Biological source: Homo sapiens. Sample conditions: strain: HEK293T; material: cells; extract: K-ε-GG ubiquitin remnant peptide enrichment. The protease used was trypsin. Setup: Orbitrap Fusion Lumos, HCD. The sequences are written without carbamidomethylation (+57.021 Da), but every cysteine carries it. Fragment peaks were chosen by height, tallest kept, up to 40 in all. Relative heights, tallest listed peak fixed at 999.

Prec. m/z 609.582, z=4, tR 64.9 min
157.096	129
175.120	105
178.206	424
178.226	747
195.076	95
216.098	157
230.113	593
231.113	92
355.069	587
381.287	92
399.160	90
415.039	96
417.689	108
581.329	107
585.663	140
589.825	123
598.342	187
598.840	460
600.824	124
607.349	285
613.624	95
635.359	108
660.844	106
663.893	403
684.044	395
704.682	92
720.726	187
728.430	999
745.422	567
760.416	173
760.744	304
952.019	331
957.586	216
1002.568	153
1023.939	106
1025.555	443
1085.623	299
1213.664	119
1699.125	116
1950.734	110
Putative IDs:
- GVTQFGNK[GG]YIQQTKPLTLER [99%]
Mods: a diglycine remnant of ubiquitin on K8 | Chemical formula: C108H175N31O33 | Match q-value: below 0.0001 | Protein match: Cleavage and polyadenylation specificity factor subunit 5 (NUDT21, O43809) | Position in protein: 16-35 | Residues the ladder does not order: G1-V2, T3-Q4, G6-K8, T13-K14, P15-E19
What each peak is:
  175.12 y_1
  728.43 y_6
  957.59 y_8
  1085.62 y_9
  607.35 y_10^2
  663.89 y_11^2
  745.42 y_12^2
  952.02 y_15^2
  1025.56 y_16^2
  684.04 y_16^3
  760.42 y_18^3
  157.10 b_2
  598.34 y_10-18^2
  598.84 y_10-17^2
  230.11 TQ internal
  760.74 y_18^3 isotope